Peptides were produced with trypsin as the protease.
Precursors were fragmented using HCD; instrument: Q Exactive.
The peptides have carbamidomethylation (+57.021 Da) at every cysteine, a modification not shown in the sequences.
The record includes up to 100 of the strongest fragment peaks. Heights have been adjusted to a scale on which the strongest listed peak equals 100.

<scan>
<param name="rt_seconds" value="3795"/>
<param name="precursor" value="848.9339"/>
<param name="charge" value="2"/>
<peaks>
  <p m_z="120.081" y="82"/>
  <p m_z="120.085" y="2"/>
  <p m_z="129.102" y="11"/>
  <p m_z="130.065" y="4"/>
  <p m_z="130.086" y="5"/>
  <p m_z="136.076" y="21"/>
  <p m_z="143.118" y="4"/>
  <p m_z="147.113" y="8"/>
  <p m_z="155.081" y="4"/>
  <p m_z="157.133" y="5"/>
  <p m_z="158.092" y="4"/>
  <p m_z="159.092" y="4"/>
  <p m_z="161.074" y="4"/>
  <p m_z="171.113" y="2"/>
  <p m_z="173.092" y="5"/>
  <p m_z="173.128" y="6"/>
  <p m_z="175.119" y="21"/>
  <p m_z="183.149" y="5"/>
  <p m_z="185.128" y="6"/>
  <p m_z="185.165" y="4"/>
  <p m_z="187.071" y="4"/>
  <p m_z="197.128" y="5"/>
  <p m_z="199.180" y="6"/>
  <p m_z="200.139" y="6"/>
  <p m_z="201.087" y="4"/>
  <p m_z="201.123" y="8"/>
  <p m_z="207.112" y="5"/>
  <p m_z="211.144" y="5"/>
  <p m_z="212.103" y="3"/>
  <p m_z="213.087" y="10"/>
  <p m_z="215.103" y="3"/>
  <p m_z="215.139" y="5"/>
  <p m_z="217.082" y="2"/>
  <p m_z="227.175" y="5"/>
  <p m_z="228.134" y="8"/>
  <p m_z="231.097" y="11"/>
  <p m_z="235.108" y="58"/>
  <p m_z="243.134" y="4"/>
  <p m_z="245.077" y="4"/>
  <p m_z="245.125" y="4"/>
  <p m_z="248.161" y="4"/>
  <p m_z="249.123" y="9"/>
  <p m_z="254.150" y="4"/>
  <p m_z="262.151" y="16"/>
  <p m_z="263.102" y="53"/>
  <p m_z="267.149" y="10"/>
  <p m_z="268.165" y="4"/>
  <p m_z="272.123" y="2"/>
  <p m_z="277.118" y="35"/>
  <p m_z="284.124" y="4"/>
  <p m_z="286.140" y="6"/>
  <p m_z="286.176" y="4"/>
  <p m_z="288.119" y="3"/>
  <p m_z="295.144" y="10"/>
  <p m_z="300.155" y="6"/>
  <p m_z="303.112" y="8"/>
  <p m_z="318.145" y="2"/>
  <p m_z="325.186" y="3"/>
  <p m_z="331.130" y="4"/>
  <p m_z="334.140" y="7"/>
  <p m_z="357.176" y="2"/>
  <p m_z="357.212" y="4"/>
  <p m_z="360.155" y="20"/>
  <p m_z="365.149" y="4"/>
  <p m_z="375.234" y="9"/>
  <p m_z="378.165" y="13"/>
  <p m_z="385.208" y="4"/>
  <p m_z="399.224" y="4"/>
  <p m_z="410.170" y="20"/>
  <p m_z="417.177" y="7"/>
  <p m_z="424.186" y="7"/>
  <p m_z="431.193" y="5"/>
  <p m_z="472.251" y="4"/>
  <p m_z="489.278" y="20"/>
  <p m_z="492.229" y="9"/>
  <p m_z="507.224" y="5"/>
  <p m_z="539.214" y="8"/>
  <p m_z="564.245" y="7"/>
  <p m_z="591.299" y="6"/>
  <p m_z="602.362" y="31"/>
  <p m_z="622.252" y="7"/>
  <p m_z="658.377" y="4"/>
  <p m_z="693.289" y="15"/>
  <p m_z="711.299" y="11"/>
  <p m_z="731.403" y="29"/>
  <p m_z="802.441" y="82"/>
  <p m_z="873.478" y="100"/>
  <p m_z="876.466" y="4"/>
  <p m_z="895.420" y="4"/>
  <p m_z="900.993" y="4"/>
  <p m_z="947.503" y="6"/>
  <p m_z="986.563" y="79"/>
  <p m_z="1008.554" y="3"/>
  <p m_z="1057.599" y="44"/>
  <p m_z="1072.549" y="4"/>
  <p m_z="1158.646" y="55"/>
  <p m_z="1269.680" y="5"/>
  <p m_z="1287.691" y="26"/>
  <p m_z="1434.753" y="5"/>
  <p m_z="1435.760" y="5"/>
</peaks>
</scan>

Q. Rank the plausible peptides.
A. DFFETALAAELNLSR [0.99]

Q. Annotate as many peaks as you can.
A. 873.48 y(8)+, 120.08 immonium F, 802.44 y(7)+, 986.56 y(9)+, 235.11 a(2)+, 1158.65 y(11)+, 263.10 b(2)+, 1057.60 y(10)+, 277.12 FE internal, 602.36 y(5)+, 731.40 y(6)+, 1287.69 y(12)+, 175.12 y(1)+, 360.16 FET-H2O internal, 489.28 y(4)+, 410.17 b(3)+, 262.15 y(2)+, 693.29 b(6)-H2O+, 378.17 FET internal, 231.10 ET internal, 711.30 b(6)+, 267.15 FF-CO internal, 295.14 FF internal, 213.09 ET-H2O internal, 249.12 FE-CO internal, 375.23 y(3)+, 201.12 LS internal, 228.13 LN internal, 539.21 b(4)+, 424.19 FFE internal, 622.25 b(5)-H2O+, 173.13 LS-CO internal, 185.13 AL internal, 200.14 LN-CO internal, 157.13 AL-CO internal, 1435.76 y(13)+ isotope, 215.14 EL-CO internal, 1269.68 y(12)-H2O+, 1434.75 y(13)+, 173.09 TA internal, 385.21 LAAE internal, 245.13 y(2)-NH3+, 201.09 AE internal, 158.09 y(1)-NH3+, 472.25 y(4)-NH3+, 155.08 TA-H2O internal, 268.17 TAL-H2O internal, 286.18 TAL internal, 243.13 EL internal, 895.42 b(8)+, 357.21 TALA internal, 357.18 ELN internal, 272.12 AAE internal